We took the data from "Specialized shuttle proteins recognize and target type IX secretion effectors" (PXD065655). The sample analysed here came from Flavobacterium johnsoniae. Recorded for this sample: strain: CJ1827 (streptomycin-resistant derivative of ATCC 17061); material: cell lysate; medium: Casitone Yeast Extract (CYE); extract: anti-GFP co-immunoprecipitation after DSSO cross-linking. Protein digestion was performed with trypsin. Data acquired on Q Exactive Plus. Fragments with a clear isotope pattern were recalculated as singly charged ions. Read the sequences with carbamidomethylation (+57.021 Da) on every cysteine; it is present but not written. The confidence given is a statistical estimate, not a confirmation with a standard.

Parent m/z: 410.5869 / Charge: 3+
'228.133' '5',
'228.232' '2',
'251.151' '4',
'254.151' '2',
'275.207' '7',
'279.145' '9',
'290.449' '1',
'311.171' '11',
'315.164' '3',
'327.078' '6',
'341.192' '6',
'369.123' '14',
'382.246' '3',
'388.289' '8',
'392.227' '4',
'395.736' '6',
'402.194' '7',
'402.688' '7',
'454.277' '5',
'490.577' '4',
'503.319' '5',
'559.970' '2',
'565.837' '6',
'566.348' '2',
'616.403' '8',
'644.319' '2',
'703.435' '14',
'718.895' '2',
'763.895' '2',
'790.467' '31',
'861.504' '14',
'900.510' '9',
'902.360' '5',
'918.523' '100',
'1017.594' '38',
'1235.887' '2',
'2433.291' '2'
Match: VLVGASSLDIKK
Probability: 0.99
Also possible: none found
Theoretical neutral mass: 1228.7391 Da | Intensity explained: 71% | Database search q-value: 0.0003 | Neutral mass: 1228.739 Da | Stretches of unproven order: none
Peak assignments:
- 228.133: internal VGA
- 275.207: y2
- 315.164: internal VGAS
- 388.289: y3
- 395.736: y7 2+
- 503.319: y4
- 565.837: y11 2+
- 616.403: y5
- 703.435: y6
- 790.467: y7
- 861.504: y8
- 900.510: y9-H2O
- 918.523: y9
- 1017.594: y10